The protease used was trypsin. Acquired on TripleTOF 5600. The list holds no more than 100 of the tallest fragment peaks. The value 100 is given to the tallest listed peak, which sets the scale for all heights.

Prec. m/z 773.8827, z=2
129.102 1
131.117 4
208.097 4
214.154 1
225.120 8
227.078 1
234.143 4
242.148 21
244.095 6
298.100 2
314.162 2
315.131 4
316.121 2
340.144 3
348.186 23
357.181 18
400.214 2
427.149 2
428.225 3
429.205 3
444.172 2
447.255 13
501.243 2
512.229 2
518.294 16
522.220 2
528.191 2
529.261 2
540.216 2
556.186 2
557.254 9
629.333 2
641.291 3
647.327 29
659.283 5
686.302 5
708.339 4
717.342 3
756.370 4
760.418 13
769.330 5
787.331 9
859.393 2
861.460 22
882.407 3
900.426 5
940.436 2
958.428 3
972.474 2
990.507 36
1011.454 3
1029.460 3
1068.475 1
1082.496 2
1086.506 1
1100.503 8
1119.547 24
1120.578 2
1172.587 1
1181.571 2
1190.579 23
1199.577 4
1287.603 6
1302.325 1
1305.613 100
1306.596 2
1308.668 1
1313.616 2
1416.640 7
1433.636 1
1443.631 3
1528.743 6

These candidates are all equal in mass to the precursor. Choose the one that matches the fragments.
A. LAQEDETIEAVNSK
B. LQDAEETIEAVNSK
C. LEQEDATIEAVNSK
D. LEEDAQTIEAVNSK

B (LQDAEETIEAVNSK). Counting the matched b and y ions gives 17 for A, 22 for B, 15 for C and 15 for D.

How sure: very strong, 99%
Marked peaks: 234.143 -> y2 | 348.186 -> y3 | 447.255 -> y4 | 518.294 -> y5 | 647.327 -> y6 | 760.418 -> y7 | 861.460 -> y8 | 990.507 -> y9 | 1119.547 -> y10 | 1190.579 -> y11 | 1305.613 -> y12 | 717.342 -> y13++ | 242.148 -> b2 | 357.181 -> b3 | 557.254 -> b5 | 686.302 -> b6 | 787.331 -> b7 | 900.426 -> b8 | 1029.460 -> b9 | 1100.503 -> b10 | 1199.577 -> b11 | 1313.616 -> b12 | 129.102 -> y1-H2O | 629.333 -> y6-H2O | 1172.587 -> y11-H2O | 1287.603 -> y12-H2O | 1416.640 -> y13-NH3 | 708.339 -> y13-H2O++ | 225.120 -> b2-NH3 | 340.144 -> b3-NH3 | 769.330 -> b7-H2O | 882.407 -> b8-H2O | 1011.454 -> b9-H2O | 1082.496 -> b10-H2O | 1181.571 -> b11-H2O | 214.154 -> a2 | 529.261 -> a5 | 444.172 -> QDAE internal